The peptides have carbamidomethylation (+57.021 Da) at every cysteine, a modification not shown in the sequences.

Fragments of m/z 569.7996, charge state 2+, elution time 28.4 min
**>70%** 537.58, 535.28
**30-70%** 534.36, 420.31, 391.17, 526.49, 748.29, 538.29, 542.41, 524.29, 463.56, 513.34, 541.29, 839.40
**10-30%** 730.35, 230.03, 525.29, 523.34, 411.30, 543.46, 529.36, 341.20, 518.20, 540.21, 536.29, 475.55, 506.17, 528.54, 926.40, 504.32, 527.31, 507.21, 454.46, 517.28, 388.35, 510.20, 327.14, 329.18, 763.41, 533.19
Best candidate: IGEPHTIPM(ox)K (confidence 0.99)
Modifications: oxidation on M9; Precursor error: -0.5 ppm; Cleavages seen: 5 of 9; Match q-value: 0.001; Neutral mass: 1137.585 Da; Residues whose order the peaks leave open: G2-E3, P4-H5, P8-K10
Ions assigned:
ion	m/z
y3	391.17
y4	504.32
y7	839.40
y7++	420.31
y9++	513.34
b5	534.36
b7	748.29
b7-H2O	730.35

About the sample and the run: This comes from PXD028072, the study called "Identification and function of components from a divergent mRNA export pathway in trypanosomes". The sample comes from Trypanosoma cruzi Dm28c. Conditions of this sample: strain: Dm28c; genotype: wild type. Digestion protease: trypsin. Acquired on LTQ Orbitrap XL ETD. Expect fragment mass errors of up to 0.5 m/z.